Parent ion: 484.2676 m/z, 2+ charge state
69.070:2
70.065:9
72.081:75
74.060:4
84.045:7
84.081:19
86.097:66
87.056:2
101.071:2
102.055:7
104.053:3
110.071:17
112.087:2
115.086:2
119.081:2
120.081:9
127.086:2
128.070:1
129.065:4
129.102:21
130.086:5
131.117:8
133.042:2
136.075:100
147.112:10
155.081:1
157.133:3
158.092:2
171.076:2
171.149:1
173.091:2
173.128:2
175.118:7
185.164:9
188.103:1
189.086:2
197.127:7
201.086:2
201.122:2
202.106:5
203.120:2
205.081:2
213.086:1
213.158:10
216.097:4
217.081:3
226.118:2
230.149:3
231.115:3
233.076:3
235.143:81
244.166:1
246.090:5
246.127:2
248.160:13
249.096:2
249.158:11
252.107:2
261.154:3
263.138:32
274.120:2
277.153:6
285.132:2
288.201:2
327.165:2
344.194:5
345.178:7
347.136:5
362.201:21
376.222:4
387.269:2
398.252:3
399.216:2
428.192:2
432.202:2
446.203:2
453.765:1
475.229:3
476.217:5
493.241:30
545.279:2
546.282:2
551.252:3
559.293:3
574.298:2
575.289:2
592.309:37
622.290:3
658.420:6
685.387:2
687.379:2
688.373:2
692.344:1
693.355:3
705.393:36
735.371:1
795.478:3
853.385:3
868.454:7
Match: VYIVMNTK, very strong
Precursor mass error: -0.2 ppm | Backbone bonds with an ion: 7 of 7 | Protein match: Large ribosomal subunit protein uL29 (AaeL_AAEL005629, Q0IFF0) | Location: 57-64 | Protein's organism: Aedes aegypti | Measured neutral mass: 966.521 Da | Order taken from the database: none
What each peak is:
y1: 147.112
y2: 248.160
y3: 362.201
y4: 493.241
y5: 592.309
y6: 705.393
y7: 868.454
b2: 263.138
b3: 376.222
y1-18: 129.102
y1-17: 130.086
y2-18: 230.149
y3-18: 344.194
y3-17: 345.178
y4-18: 475.229
y4-17: 476.217
y5-18: 574.298
y5-17: 575.289
y6-18: 687.379
y6-17: 688.373
a2: 235.143
int(IV-28): 185.164
int(NT-28): 188.103
int(VM-28): 203.120
int(IV): 213.158
int(NT): 216.097
int(VM): 231.115
int(MN): 246.090
int(YI-28): 249.158
int(YI): 277.153
int(MNT): 347.136
int(VMNT): 446.203
V immonium: 72.081
T immonium: 74.060
K-17 immonium: 84.081
L/I immonium: 86.097
N immonium: 87.056
M immonium: 104.053
Y immonium: 136.075

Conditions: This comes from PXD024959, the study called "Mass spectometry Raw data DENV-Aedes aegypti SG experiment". Species in the dataset: Aedes aegypti and Dengue virus. The protein sample was treated with trypsin for digestion.